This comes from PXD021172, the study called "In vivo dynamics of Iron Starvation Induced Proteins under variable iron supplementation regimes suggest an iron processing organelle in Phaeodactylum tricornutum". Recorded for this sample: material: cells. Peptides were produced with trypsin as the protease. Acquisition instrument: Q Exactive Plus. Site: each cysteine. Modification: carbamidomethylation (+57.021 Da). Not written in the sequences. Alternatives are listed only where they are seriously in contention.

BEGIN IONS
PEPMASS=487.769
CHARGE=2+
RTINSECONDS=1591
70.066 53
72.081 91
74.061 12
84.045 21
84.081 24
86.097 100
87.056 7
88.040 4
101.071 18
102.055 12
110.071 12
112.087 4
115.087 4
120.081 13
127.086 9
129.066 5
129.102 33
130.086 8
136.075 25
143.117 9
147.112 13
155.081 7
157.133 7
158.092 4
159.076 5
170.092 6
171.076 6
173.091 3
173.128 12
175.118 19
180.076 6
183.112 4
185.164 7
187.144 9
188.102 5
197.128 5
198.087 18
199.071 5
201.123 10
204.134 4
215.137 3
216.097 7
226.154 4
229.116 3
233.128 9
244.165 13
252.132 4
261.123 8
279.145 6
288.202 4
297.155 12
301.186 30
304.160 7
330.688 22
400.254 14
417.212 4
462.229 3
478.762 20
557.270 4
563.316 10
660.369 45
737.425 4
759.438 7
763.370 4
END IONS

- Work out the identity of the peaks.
  - 147.112: y1 +K
- 244.165: y2 +P
- 301.186: y3 +G
- 400.254: y4 +V
- 563.316: y5 +Y
- 660.369: y6 +P
- 330.688: y6²⁺
- 759.438: y7 +V
- 216.097: b2 +QS
- 129.102: y1-H2O
- 130.086: y1-NH3
- 226.154: y2-H2O
- 198.087: b2-H2O
- 199.071: b2-NH3
- 297.155: b3-H2O
- 557.270: b5-H2O
- 101.071: a1
- 188.102: a2
- 478.762: prec-H2O²⁺
- 127.086: internal-GP-CO
- 155.081: internal-GP
- 197.128: internal-VP
- 233.128: internal-PY-CO
- 261.123: internal-PY
- 417.212: internal-PYVG
- 70.066: immonium P
- 72.081: immonium V
- 84.045: immonium Q-NH3
- 84.081: immonium K-NH3
- 136.075: immonium Y

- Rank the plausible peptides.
  QSVPYVGPK - near certain

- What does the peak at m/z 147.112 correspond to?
  The ion observed at m/z 147.112 is y1. It represents the last residue (K), charge 1+.

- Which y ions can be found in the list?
  y1, y2, y3, y4, y5, y6 and y7.

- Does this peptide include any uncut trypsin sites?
  Zero.